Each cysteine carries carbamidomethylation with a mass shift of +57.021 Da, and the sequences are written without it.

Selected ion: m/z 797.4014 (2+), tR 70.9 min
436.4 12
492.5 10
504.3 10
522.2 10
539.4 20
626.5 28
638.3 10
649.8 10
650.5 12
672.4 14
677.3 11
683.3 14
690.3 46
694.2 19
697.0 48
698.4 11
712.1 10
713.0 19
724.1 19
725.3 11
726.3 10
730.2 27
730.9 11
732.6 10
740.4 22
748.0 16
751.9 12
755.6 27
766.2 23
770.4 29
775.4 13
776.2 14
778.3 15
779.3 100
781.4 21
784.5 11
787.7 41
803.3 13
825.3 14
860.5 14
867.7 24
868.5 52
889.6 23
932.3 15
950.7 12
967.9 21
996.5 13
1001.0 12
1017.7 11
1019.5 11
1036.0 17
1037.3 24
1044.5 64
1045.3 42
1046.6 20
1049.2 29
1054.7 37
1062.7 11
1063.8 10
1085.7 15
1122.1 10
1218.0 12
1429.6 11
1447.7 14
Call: STSTYSVIESESGLK[+6.0201]
Confidence: secure, 99%
Modified residues: a heavy SILAC label on K15
Formula: C61[13C]6H110N16O28
Calculated mass: 1592.7877 Da
Mass error: +0.4 ppm
Matched intensity: 13%
Cleavages seen: 5 of 14
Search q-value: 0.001
Protein: Uncharacterized membrane protein TOS7 (TOS7, Q08157)
Location: 306-320
Organism: Saccharomyces cerevisiae
Neutral mass: 1592.788 Da
Order taken from the database: S1-Y5, S6-V7, E11-K15
Ion assignments:
mz,ion
539.4,y5
626.5,y6
698.4,a7
755.6,y7
868.5,y8
1054.7,y10

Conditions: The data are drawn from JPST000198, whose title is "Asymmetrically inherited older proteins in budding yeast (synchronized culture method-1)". organism=Saccharomyces cerevisiae. Alpha-factor G1 arrest, one synchronized cycle with stable isotope amino acid pulse labelling of new proteins, separation of mother and daughter cells, protein fractionation into up to 24 fractions, LC-MS/MS on LTQ Orbitrap. Experimental condition: material: mother cells; treatment: alpha-factor synchronization; time: one cell cycle after G1 release; fraction: fraction 5. The proteins had been digested by trypsin. What were the spectra measured on? LTQ Orbitrap. Fragments were measured at unit resolution, so match them within 0.5 m/z.